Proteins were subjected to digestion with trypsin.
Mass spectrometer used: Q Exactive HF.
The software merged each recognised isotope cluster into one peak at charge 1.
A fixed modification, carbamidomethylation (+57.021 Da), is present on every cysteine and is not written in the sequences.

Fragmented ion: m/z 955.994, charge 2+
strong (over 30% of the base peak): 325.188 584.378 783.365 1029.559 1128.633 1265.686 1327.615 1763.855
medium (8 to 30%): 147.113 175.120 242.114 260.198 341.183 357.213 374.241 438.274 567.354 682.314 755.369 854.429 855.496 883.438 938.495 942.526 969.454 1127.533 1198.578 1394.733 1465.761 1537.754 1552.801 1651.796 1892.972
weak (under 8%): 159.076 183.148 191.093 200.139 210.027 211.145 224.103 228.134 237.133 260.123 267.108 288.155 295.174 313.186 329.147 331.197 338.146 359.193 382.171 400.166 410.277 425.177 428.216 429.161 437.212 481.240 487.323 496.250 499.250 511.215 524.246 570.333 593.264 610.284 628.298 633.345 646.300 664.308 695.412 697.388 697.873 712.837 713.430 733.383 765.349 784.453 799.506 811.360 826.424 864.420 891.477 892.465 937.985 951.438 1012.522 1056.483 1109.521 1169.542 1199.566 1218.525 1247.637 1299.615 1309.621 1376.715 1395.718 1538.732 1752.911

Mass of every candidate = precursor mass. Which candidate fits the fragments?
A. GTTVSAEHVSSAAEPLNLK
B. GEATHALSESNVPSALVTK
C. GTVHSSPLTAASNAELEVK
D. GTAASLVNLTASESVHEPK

A
b and y ions that find a matching peak: 31 for A, 1 for B, 3 for C and 3 for D.

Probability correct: 99%
What each peak is: 147.11 -> y1; 159.08 -> b2; 183.15 -> internal PL-CO; 200.14 -> internal LN-CO; 211.15 -> internal PL; 228.13 -> internal LN; 237.13 -> internal HV; 242.11 -> b3-H2O; 260.12 -> b3; 260.20 -> y2; 267.11 -> internal EH; 288.16 -> internal TVS; 325.19 -> internal PLN; 331.20 -> a4; 338.15 -> internal AEH; 341.18 -> b4-H2O; 357.21 -> y3-NH3; 359.19 -> b4; 374.24 -> y3; 425.18 -> internal SAEH; 428.22 -> b5-H2O; 437.21 -> internal AEHV; 438.27 -> internal PLNL; 487.32 -> y4; 499.25 -> b6-H2O; 567.35 -> y5-NH3; 584.38 -> y5; 628.30 -> b7-H2O; 633.35 -> y12^2; 646.30 -> b7; 664.31 -> b14^2; 695.41 -> y6-H2O; 697.87 -> y13^2; 712.84 -> b15^2; 733.38 -> y14^2; 755.37 -> a8; 765.35 -> b8-H2O; 783.37 -> b8; 784.45 -> y7; 855.50 -> y8; 864.42 -> b9-H2O; 942.53 -> y9; 969.45 -> b10; 1012.52 -> y10-NH3; 1029.56 -> y10; 1109.52 -> b12-H2O; 1127.53 -> b12; 1128.63 -> y11; 1198.58 -> b13; 1265.69 -> y12; 1299.62 -> a14; 1327.62 -> b14; 1376.72 -> y13-H2O; 1394.73 -> y13; 1465.76 -> y14; 1537.75 -> b16; 1552.80 -> y15; 1651.80 -> b17; 1752.91 -> y17